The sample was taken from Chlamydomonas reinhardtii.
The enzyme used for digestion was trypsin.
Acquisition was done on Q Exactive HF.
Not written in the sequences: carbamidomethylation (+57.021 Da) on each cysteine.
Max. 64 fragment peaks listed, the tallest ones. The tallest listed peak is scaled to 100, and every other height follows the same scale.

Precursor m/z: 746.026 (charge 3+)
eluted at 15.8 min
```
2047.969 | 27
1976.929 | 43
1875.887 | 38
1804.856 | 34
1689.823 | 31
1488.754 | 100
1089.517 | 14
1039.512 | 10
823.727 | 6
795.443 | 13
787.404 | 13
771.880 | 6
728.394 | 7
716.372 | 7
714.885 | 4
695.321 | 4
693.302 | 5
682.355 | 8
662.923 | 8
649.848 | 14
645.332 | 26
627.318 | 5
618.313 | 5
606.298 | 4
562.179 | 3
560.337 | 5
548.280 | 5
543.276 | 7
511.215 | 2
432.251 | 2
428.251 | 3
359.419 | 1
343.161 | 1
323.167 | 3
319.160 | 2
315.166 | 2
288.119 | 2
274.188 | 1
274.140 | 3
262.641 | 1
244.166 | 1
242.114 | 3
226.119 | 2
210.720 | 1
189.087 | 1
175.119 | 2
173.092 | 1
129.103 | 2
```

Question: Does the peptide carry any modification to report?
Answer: No modification to report.

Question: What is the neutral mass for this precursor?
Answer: The calculation (m/z − 1.00728) × 3 returns 2235.056 Da.

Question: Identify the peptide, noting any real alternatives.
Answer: STATADFEDGRGAAVAAPSGTAGR - very high, 99%

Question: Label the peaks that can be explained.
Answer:
y21+: 1976.93
y20+: 1875.89
y19+: 1804.86
y18+: 1689.82
y22+: 2047.97
y7+: 645.33
y15++: 649.85
y9+: 787.40
y8+: 716.37
y17++: 771.88
y7-H2O+: 627.32
y6+: 548.28
y7++: 323.17
b3-H2O+: 242.11
TAT internal: 274.14
TAD internal: 288.12
y1+: 175.12
b4-H2O+: 343.16
TA internal: 173.09
b2+: 189.09

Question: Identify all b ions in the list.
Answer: b2.